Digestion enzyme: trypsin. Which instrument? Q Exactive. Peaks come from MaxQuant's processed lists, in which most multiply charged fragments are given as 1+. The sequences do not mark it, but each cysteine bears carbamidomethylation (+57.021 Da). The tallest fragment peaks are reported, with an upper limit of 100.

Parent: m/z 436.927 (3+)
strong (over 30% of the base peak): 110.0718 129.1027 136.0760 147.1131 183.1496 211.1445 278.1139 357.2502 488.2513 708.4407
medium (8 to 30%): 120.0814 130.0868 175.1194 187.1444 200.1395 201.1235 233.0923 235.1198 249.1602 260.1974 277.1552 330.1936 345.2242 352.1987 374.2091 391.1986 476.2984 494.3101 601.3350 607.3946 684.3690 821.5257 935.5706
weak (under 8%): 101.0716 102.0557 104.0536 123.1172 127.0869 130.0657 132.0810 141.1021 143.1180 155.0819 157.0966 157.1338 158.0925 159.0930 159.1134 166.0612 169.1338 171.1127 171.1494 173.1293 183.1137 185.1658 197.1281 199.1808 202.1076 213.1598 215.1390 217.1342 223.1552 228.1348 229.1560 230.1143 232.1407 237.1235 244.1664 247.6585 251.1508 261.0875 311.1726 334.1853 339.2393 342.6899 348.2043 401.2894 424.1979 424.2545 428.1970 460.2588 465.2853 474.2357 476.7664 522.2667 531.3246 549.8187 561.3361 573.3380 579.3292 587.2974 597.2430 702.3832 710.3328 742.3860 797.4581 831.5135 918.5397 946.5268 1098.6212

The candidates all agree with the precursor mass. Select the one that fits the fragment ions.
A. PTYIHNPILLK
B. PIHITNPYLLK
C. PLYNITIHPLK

PLYNITIHPLK (C).

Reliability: near certain
Assignments: y(1) +K at 147.11; y(2) +L at 260.20; y(3) +P at 357.25; y(4) +H at 494.31; y(4) 2+ at 247.66; y(5) +I at 607.39; y(6) +T at 708.44; y(7) +I at 821.53; y(8) +N at 935.57; y(9) 2+ +Y at 549.82; b(2) +PL at 211.14; b(3) +Y at 374.21; b(4) +N at 488.25; b(5) +I at 601.34; b(6) +T at 702.38; b(8) 2+ +IH at 476.77; y(1)-H2O at 129.10; y(1)-NH3 at 130.09; y(3)-H2O at 339.24; y(4)-H2O at 476.30; y(8)-NH3 at 918.54; b(6)-H2O at 684.37; b(7)-H2O at 797.46; a(2) at 183.15; a(4) at 460.26; a(5) at 573.34; int. IT-CO at 187.14; int. IT-H2O at 197.13; int. NI-CO at 200.14; int. IT at 215.14; int. IH-CO at 223.16; int. NI at 228.13; int. HP at 235.12; int. LY-CO at 249.16; int. IH at 251.15; int. LY at 277.16; int. YN at 278.11; int. TIH-H2O at 334.19; int. IHP at 348.20; int. TIH at 352.20; int. LYN at 391.20; int. ITIH at 465.29; imm(H) at 110.07; imm(Y) at 136.08